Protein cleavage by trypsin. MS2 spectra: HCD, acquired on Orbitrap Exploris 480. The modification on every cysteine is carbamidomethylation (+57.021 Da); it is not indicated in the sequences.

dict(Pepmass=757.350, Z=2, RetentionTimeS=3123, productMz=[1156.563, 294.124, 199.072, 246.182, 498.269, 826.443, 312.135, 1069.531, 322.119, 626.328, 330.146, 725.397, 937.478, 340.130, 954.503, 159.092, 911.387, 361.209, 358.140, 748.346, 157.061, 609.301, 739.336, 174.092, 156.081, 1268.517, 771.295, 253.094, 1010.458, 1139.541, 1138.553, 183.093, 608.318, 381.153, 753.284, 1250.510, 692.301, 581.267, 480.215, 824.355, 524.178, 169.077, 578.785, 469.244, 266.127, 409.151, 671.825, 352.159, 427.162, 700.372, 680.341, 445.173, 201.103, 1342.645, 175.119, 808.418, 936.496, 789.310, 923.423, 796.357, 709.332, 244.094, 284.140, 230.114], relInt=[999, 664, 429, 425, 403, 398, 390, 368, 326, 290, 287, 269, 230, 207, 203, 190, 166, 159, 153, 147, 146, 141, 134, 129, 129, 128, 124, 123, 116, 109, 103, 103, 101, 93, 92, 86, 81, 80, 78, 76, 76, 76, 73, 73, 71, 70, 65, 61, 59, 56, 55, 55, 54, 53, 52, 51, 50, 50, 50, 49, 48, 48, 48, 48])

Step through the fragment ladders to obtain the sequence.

The precursor, m/z 757.350 with charge state 2+, has neutral mass 1512.685 Da.

y-ion series, C-terminus onward, starting at 19.018 (water plus a proton):
y2 246.182: +227.164 = a gap that fits K + V (order open)
y3 361.209: +115.027 = D
y4 498.269: +137.060 = H
y5 626.328: +128.059 = Q
y6 725.397: +99.069 = V
y7 826.443: +101.046 = T
y8 954.503: +128.060 = Q
y9 1069.531: +115.028 = D
y10 1156.563: +87.032 = S
y11 1342.645: +186.082 = W
Step from the final y ion to the whole peptide (MH+): 171.05 = a gap that fits G + N (order open)

The b series goes from the N-terminus, and its starting value is a proton (1.007):
b 358.140: +357.133 = unidentified residues
b 445.173: +87.033 = S
b 789.310: +344.137 = unidentified residues
b 1268.517: +479.207 = unidentified residues
Between the last b ion and the whole peptide (MH+ - H2O): 227.17 = a gap that fits K + V (order open)

These singly charged ions give only part of the sequence: {171.05}WSDQTVQHD{227.164}.

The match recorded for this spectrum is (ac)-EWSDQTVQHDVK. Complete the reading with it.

The gap of 171.05 is (ac)-E, calculated 171.053.
The gap of 227.164 is VK, calculated 227.163.
Whole peptide: calculated 1512.684 Da, measured 1512.685.

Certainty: 85%
Peak assignments:
y2	246.182
y3	361.209
y4	498.269
y5	626.328
y6	725.397
y7	826.443
y8	954.503
y9	1069.531
y10	1156.563
y10^2	578.785
y11	1342.645
y11^2	671.825
b2	358.140
b3	445.173
b6	789.310
b10	1268.517
y5-18	608.318
y5-17	609.301
y8-18	936.496
y8-17	937.478
y8-17^2	469.244
y10-18	1138.553
y10-17	1139.541
b2-18	340.130
b3-18	427.162
b6-18	771.295
b10-18	1250.510
a2	330.146
precursor-18^2	748.346
int QT	230.114
int DQ	244.094
int HD	253.094
int QH	266.127
int QHD	381.153
imm. W	159.092